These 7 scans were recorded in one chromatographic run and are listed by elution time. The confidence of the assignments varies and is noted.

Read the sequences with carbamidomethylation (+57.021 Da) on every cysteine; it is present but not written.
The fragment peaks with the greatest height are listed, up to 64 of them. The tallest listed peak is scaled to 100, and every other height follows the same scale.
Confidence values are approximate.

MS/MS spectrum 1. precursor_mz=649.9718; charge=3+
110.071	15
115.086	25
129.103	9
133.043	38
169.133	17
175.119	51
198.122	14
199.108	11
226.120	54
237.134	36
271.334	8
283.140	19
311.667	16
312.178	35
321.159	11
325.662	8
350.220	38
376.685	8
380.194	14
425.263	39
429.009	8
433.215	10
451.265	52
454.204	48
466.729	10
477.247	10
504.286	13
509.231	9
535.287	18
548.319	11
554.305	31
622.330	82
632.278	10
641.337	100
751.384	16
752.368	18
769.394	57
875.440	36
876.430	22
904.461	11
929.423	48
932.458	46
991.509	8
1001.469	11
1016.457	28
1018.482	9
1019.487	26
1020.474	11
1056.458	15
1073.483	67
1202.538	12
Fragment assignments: {"immonium H": 110.071, "immonium C(cam)": 133.043, "y(1)": 175.119, "internal-PQ-CO": 198.122, "internal-PQ": 226.120, "internal-PQG": 283.140, "y(2)": 312.178, "b(6)²⁺": 325.662, "y(6)-NH3²⁺": 376.685, "internal-ELH": 380.194, "y(3)": 425.263, "b(4)": 454.204, "b(9)²⁺": 466.729, "y(4)": 554.305, "y(5)": 641.337, "y(6)-H2O": 751.384, "y(6)-NH3": 752.368, "y(6)": 769.394, "b(8)": 875.440, "a(9)": 904.461, "y(7)": 929.423, "b(9)": 932.458, "b(10)-H2O": 1001.469, "y(8)": 1016.457, "b(10)": 1019.487, "y(9)-NH3": 1056.458, "y(9)": 1073.483}
Call: (pyro)-EDARPVPQGSCQSELHR (medium, 70%); or something unlisted (very low, 30%)

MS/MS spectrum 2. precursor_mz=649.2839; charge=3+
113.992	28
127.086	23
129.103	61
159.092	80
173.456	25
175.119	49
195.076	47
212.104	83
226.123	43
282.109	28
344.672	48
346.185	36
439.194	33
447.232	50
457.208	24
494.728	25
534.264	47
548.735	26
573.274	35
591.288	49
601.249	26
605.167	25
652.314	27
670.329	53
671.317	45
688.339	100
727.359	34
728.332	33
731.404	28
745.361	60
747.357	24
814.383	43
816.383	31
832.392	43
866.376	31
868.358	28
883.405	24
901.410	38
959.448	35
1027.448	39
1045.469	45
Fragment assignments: {"immonium W": 159.092, "y(1)": 175.119, "b(2)-NH3": 195.076, "b(2)": 212.104, "b(3)-NH3": 282.109, "y(7)²⁺": 344.672, "y(3)": 346.185, "b(5)-H2O": 439.194, "y(4)": 447.232, "b(5)": 457.208, "y(5)": 534.264, "y(6)-H2O": 573.274, "y(6)": 591.288, "y(7)-H2O": 670.329, "y(7)-NH3": 671.317, "y(7)": 688.339, "y(8)-H2O": 727.359, "y(8)-NH3": 728.332, "y(8)": 745.361, "y(9)-H2O": 814.383, "y(9)": 832.392, "y(10)-H2O": 883.405, "y(10)": 901.410, "y(12)-H2O": 1027.448, "y(12)": 1045.469}
Call: NPSSAGSWNSGS(-h2o)SGPGSTGNR (low, 45%); or NPSSAGSWNSGSS(-h2o)GPGSTGNR (low, 40%); or something unlisted (very low, 15%)
These differ only in where the modification sits.
Organism: Homo sapiens

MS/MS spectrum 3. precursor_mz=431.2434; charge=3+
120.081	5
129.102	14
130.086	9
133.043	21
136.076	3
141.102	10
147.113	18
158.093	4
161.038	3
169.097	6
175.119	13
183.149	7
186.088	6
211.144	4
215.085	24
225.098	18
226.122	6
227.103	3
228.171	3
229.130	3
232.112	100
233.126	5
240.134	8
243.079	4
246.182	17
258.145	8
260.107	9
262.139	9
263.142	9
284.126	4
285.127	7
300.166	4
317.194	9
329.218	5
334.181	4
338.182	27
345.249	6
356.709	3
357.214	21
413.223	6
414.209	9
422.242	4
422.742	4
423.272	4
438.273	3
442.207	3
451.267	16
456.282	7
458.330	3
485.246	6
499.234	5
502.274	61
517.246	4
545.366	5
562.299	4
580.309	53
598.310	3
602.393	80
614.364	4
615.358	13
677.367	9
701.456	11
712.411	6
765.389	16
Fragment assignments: {"y(1)-NH3": 158.093, "y(1)": 175.119, "b(2)": 225.098, "y(2)-NH3": 229.130, "y(3)-NH3": 300.166, "y(3)": 317.194, "b(3)": 338.182, "y(7)²⁺": 356.709, "y(4)-H2O": 413.223, "y(4)-NH3": 414.209, "b(8)-H2O²⁺": 422.242, "b(8)-H2O²⁺+i": 422.742, "a(4)": 423.272, "b(4)": 451.267, "y(5)-NH3": 485.246, "y(5)": 502.274, "b(5)-H2O": 562.299, "b(5)": 580.309, "y(6)": 615.358, "b(6)": 677.367, "y(7)": 712.411}
Call: SHLIEPLANAAR (high, 99%)
Calculated mass: 1290.7044 Da
Organism: Homo sapiens
Peptide ends: one end was not made by the enzyme

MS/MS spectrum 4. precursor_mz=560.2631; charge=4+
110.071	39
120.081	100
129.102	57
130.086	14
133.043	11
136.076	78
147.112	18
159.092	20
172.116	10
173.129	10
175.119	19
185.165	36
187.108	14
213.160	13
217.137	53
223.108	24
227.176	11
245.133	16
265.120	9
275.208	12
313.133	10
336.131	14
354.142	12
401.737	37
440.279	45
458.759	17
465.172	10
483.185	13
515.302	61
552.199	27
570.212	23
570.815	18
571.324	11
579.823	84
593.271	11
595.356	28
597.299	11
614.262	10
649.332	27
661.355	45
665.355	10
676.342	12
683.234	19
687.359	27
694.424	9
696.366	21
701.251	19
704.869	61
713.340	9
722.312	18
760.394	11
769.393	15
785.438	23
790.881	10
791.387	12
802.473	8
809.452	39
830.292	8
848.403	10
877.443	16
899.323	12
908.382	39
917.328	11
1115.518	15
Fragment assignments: {"immonium H": 110.071, "immonium F": 120.081, "immonium Y": 136.076, "y(1)": 175.119, "b(3)-H2O": 336.131, "b(3)": 354.142, "y(6)²⁺": 401.737, "y(7)²⁺": 458.759, "b(4)-H2O": 465.172, "b(4)": 483.185, "y(8)²⁺": 515.302, "b(5)-H2O": 552.199, "b(5)": 570.212, "y(9)-H2O²⁺": 570.815, "y(9)²⁺": 579.823, "y(10)²⁺": 661.355, "b(6)-H2O": 683.234, "y(11)-NH3²⁺": 696.366, "b(6)": 701.251, "y(11)²⁺": 704.869, "y(12)-H2O²⁺": 760.394, "y(12)²⁺": 769.393, "y(6)-NH3": 785.438, "y(6)": 802.473, "b(7)": 830.292, "b(8)-H2O": 899.323, "b(8)": 917.328}
Call: ESHESMESYELNPFINRR (high, 99%)
Calculated mass: 2237.0171 Da
Organism: Homo sapiens
Peptide ends: one end was not made by the enzyme

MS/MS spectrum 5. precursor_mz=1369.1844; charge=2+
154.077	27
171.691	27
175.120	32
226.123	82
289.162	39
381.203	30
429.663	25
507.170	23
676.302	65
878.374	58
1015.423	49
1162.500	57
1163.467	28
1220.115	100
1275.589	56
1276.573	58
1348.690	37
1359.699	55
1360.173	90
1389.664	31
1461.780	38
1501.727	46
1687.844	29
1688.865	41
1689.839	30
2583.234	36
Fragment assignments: {"y(1)": 175.120, "y(2)": 289.162, "y(6)": 676.302, "y(8)": 878.374, "y(9)": 1015.423, "y(10)": 1162.500, "y(22)²⁺": 1220.115, "y(11)": 1275.589, "b(13)": 1348.690, "precursor-NH3²⁺": 1360.173, "b(14)": 1461.780, "y(13)": 1501.727, "y(15)": 1687.844}
Call: APEPISTQ(deam)SHSVLILFHSDNSGENR isolated at M+1 (medium, 75%); or APEPISTQSHSVLILFHSDNSGENR isolated at M+2 (very low, 15%)
Deamidation and a 13C precursor both add about 1 Da.
Organism: Homo sapiens

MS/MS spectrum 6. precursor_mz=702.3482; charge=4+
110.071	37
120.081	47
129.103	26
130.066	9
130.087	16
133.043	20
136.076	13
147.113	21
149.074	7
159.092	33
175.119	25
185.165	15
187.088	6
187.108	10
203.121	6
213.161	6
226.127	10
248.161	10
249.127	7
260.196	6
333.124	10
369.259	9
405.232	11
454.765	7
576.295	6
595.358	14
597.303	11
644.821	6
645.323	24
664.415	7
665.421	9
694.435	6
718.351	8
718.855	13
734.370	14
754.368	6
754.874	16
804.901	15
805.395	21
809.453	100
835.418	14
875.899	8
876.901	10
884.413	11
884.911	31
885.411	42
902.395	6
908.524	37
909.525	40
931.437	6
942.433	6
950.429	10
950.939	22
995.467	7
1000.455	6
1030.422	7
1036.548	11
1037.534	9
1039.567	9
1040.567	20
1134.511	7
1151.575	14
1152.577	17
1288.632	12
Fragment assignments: {"immonium H": 110.071, "immonium F": 120.081, "y(1)-H2O": 129.103, "y(1)-NH3": 130.087, "immonium C(cam)": 133.043, "y(1)": 147.113, "a(2)": 185.165, "b(2)": 213.161, "internal-CTA": 333.124, "b(3)": 369.259, "b(7)²⁺": 405.232, "b(8)²⁺": 454.765, "y(9)²⁺": 576.295, "b(5)": 595.358, "y(10)²⁺": 644.821, "y(5)": 664.415, "b(6)": 694.435, "y(11)²⁺": 718.351, "y(11)²⁺+i": 718.855, "b(7)": 809.453, "y(14)-NH3²⁺": 875.899, "b(15)-H2O²⁺": 876.901, "y(14)²⁺": 884.413, "b(8)": 908.524, "b(8)+i": 909.525, "y(8)": 1036.548, "b(9)": 1039.567, "y(9)-NH3": 1134.511, "y(9)": 1151.575, "y(9)+i": 1152.577, "y(10)": 1288.632}
Call: LVRPEVDVMCTAFHDNEET(fo)FLKK (medium, 80%); or LVRPEVDVMCTAFHDNEETFLK(fo)K (very low, 5%); or something unlisted (very low, 15%)
These differ only in where the modification sits.
Organism: Homo sapiens

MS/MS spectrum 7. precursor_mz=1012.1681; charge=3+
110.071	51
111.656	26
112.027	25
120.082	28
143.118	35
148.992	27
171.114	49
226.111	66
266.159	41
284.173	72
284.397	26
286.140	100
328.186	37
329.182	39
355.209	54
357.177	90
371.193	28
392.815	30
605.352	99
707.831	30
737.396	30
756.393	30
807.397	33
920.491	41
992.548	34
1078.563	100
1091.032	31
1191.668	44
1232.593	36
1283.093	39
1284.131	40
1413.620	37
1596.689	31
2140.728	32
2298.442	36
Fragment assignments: {"immonium H": 110.071, "a(2)": 143.118, "b(2)": 171.114, "y(2)-H2O": 266.159, "y(2)": 284.173, "b(3)": 286.140, "a(4)": 329.182, "y(3)": 355.209, "b(4)": 357.177, "internal-ADAL": 371.193, "y(5)": 605.352, "b(14)²⁺": 707.831, "y(14)²⁺": 737.396, "b(8)": 756.393, "y(7)": 807.397, "y(8)": 920.491, "y(10)": 1078.563, "y(11)": 1191.668, "y(23)²⁺": 1232.593, "y(24)²⁺": 1283.093}
Call: VADALTNAVAHVDDM(ox)PNALSALSDLHAHK and a sodium ion in place of a proton (+21.982 Da), position not fixed by the fragments (fairly high, 90%)
Organism: Homo sapiens

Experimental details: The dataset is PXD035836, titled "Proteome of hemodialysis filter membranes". The specimen is from Homo sapiens. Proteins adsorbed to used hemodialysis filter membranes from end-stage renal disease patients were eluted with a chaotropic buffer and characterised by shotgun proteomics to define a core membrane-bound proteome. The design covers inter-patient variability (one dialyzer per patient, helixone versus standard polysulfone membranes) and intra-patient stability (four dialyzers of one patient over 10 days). Sample conditions: material: hemodialysis membrane eluate; clinical group: end stage renal disease; treatment: hemodialysis; extract: chaotropic buffer elution; time: day 5; method: Orbitrap Exploris 480 with FAIMS. Digestion protease: trypsin. How were the ions fragmented? By HCD.